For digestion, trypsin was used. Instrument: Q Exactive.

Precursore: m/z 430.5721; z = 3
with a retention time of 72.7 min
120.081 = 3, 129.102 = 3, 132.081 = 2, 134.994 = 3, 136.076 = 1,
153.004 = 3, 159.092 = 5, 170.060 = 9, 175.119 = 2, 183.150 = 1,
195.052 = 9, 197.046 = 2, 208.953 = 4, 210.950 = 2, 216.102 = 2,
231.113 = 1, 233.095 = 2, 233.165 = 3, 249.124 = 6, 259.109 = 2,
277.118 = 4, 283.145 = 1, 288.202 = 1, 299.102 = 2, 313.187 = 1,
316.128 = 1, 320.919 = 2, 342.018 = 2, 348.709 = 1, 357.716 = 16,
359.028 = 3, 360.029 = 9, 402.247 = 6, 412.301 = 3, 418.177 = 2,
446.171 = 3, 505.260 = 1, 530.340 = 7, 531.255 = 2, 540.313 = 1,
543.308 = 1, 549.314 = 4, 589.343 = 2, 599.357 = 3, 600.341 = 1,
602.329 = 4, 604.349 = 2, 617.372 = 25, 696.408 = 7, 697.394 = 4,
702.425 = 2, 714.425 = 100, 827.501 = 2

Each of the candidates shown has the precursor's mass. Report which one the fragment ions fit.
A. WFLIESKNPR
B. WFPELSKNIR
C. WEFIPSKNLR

Candidate C.

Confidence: confident
Ions assigned:
120.081  F immonium
159.092  W immonium
175.119  y1
249.124  internal-EF-CO
259.109  internal-EF-H2O
277.118  internal-EF
288.202  y2
313.187  internal-PSK
316.128  b2
348.709  y6-H2O 2+
357.716  y6 2+
402.247  y3
530.340  y4
540.313  internal-PSKNL
543.308  y9-H2O 2+
599.357  y5-H2O
600.341  y5-NH3
617.372  y5
696.408  y6-H2O
697.394  y6-NH3
714.425  y6
827.501  y7